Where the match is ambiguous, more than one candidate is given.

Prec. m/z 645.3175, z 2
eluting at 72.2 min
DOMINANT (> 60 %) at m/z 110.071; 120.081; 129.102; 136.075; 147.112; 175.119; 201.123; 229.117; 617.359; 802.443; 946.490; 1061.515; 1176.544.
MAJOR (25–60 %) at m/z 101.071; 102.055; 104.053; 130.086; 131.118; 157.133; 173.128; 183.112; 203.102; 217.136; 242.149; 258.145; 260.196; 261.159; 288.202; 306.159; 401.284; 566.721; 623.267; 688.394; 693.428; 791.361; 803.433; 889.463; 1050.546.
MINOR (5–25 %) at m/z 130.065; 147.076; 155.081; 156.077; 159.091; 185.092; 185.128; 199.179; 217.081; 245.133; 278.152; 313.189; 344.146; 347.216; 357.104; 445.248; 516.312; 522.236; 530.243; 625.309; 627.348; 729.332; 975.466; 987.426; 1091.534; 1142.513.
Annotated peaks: 175.119 is y1; 288.202 is y2; 401.284 is y3; 516.312 is y4; 617.359 is y5; 688.394 is y6; 802.443 is y7; 889.463 is y8; 946.490 is y9; 1061.515 is y10; 1176.544 is y11; 229.117 is b2; 344.146 is b3; 201.123 is a2
Peptide call: IDDGSNATDLLR, probability 0.99
PTMs: none | Precursor error: -4.2 ppm | Protein match: RNA-binding protein 45 (RBM45, Q8IUH3) | Position in protein: 322-333 | Neutral mass: 1288.620 Da | Order not fixed by the main ion series: none

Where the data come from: Sample organism: Homo sapiens. Sample details: strain: K562; treatment: none (nuclear proteome); extract: nuclear extract, FASP digest; method: label-free, SAX fractionation; fraction: SAX pH 6. The fragmentation method was HCD.